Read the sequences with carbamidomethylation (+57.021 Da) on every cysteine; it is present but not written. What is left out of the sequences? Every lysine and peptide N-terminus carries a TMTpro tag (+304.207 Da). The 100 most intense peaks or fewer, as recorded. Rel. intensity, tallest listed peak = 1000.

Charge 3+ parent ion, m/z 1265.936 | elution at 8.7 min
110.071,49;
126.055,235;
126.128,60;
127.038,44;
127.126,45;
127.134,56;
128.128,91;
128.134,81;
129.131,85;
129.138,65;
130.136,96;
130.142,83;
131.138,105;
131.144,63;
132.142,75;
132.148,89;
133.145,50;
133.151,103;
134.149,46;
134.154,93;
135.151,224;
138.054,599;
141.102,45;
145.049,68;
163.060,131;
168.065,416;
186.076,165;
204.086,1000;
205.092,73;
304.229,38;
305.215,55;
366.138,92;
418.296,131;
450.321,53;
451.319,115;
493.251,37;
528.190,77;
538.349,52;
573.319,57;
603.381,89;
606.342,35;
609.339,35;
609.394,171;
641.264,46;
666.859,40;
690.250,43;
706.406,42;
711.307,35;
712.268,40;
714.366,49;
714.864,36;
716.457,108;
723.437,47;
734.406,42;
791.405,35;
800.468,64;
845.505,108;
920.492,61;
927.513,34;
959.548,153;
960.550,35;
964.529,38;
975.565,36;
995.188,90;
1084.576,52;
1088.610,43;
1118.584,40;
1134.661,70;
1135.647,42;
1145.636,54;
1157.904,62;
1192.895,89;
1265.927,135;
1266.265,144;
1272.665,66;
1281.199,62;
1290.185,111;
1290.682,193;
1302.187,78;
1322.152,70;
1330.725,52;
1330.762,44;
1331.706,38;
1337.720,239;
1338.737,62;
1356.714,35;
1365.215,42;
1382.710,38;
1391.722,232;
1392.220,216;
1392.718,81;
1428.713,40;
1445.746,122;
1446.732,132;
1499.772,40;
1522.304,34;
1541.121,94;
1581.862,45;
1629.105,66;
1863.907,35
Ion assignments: reporter 126.13, reporter 127.13, reporter 127.13, reporter 128.13, reporter 128.13, reporter 129.13, reporter 129.14, reporter 130.14, reporter 130.14, reporter 131.14, reporter 131.14, reporter 132.14, reporter 132.15, reporter 133.15, reporter 133.15, reporter 134.15, reporter 134.15, reporter 135.15, HexNAc fragment oxonium 138.05, HexNAc-2H2O oxonium 168.07, HexNAc-H2O oxonium 186.08, HexNAc oxonium 204.09, HexNAc oxonium isotope 205.09, intact tag 305.22, HexHexNAc oxonium 366.14, b1 418.30, y1 451.32, Hex2HexNAc oxonium 528.19, y2 538.35, b3 603.38, y3 609.39, y4-NH3 706.41, b4 716.46, y4 723.44, b5 845.51, b6 959.55, b6 isotope 960.55, y9 1134.66, b7 1145.64, Y5+++ 1157.90, Y0++ 1290.19, Y0++ isotope 1290.68, b9 1330.73, Y1++ 1391.72, Y1++ isotope 1392.22, Y1++ 2nd isotope 1392.72, b10-NH3 1428.71, b10 1445.75, y15 1863.91
Best match: LQGLENWGQDPGVSAN[Glycan:HexNAc2Hex5]ASK
Estimated confidence: fairly high, 90%
PTMs: an N-glycan of composition HexNAc2Hex5 on N16
Chemical formula: C146[13C]14H257N29[15N]4O71
Theoretical neutral mass: 3794.7865 Da
Backbone bonds with an ion: 12 of 18
Protein match: Pre-B-cell leukemia transcription factor-interacting protein 1 (PBXIP1, Q96AQ6)
Residues: 440-458
Residues the ladder does not order: Q2-G3, G8-Q9, P11-A15

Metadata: The sample was prepared from Homo sapiens. Experimental condition: run type: fraction series; material: spinal cord tissue; extract: high-pH reversed-phase peptide fraction; fraction: 86. The protein sample was treated with trypsin for digestion. The measurements used Orbitrap Astral as the mass spectrometer and HCD for fragmentation.